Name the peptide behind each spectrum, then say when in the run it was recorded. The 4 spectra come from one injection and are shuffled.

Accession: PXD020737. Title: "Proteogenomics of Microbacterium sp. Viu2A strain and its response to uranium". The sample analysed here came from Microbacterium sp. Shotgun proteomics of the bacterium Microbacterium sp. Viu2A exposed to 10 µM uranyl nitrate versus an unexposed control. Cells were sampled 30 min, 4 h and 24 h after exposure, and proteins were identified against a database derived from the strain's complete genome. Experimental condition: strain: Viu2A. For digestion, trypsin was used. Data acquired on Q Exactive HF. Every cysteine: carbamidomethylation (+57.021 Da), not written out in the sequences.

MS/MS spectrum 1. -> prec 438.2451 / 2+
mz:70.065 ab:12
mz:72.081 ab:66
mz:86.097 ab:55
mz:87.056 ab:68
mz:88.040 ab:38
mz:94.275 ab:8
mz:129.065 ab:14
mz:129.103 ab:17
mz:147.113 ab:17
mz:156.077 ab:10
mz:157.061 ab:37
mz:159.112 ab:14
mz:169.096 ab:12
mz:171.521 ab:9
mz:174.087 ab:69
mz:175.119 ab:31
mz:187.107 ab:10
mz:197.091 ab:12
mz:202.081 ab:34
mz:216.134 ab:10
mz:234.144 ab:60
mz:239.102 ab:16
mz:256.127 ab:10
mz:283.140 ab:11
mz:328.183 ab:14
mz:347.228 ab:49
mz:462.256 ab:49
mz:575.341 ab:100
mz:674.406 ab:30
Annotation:
| m/z | ion |
|---|---|
| 72.08 | V immonium |
| 86.10 | L/I immonium |
| 87.06 | a1 |
| 88.04 | D immonium |
| 129.10 | y1-H2O |
| 147.11 | y1 |
| 159.11 | int SV-CO |
| 169.10 | int SV-H2O |
| 174.09 | a2 |
| 187.11 | int SV |
| 202.08 | b2 |
| 216.13 | y2-H2O |
| 234.14 | y2 |
| 283.14 | b3-H2O |
| 347.23 | y3 |
| 462.26 | y4 |
| 575.34 | y5 |
| 674.41 | y6 |
Proposed peptide: NSVLDLSK
Est. probability: 0.99
Elution time: 47.3 minutes

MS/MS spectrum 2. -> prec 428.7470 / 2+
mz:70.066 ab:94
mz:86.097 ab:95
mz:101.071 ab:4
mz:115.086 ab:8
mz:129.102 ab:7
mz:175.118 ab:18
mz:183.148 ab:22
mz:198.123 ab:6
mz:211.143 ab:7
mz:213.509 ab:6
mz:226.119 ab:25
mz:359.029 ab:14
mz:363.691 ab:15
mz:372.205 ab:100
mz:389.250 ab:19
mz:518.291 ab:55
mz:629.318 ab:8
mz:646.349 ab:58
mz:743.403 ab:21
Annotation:
| m/z | ion |
|---|---|
| 70.07 | P immonium |
| 86.10 | L/I immonium |
| 101.07 | Q immonium |
| 175.12 | y1 |
| 183.15 | a2 |
| 198.12 | int PQ-CO |
| 211.14 | b2 |
| 226.12 | int PQ |
| 363.69 | y6-NH3++ |
| 372.21 | y6++ |
| 389.25 | y3 |
| 518.29 | y4 |
| 629.32 | y5-NH3 |
| 646.35 | y5 |
| 743.40 | y6 |
Proposed peptide: LPQELTR
Est. probability: 0.99
Elution time: 34.3 minutes

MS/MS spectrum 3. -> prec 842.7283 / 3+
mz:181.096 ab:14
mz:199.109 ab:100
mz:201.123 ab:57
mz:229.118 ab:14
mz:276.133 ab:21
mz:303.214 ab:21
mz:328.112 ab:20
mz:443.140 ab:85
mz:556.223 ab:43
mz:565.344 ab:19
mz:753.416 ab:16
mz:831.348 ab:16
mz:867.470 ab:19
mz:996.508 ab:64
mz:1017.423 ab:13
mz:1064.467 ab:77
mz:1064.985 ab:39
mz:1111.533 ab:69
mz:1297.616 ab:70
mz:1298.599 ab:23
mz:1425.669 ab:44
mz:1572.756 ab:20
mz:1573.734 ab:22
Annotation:
| m/z | ion |
|---|---|
| 181.10 | int PT-H2O |
| 199.11 | int PT |
| 201.12 | b2 |
| 229.12 | int DI |
| 276.13 | int FQ |
| 303.21 | y2 |
| 328.11 | int PDD |
| 443.14 | int PDDD |
| 556.22 | int PDDDI |
| 565.34 | y4 |
| 753.42 | y6 |
| 867.47 | y7 |
| 996.51 | y8 |
| 1064.47 | y17++ |
| 1111.53 | y9 |
| 1297.62 | y10 |
| 1425.67 | y11 |
| 1572.76 | y12 |
Proposed peptide: SLPTPDDDIFQWDENSTYVRK
Est. probability: 0.99
Elution time: 94.5 minutes

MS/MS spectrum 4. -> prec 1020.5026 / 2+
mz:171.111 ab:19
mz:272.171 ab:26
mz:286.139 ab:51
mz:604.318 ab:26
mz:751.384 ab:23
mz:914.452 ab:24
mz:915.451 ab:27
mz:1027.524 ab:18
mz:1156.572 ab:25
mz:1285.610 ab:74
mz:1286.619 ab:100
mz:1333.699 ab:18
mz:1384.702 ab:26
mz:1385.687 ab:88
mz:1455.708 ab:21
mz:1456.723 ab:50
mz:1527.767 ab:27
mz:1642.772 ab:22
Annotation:
| m/z | ion |
|---|---|
| 171.11 | b2 |
| 272.17 | y2 |
| 286.14 | b3 |
| 604.32 | y5 |
| 751.38 | y6 |
| 914.45 | y7 |
| 915.45 | y7 iso1 |
| 1027.52 | y8 |
| 1156.57 | y9 |
| 1285.61 | y10 |
| 1286.62 | y10 iso1 |
| 1384.70 | y11 |
| 1455.71 | y12 |
Proposed peptide: GIDIDAAVEEIYFGQFPR
Est. probability: 0.90
Elution time: 137.5 minutes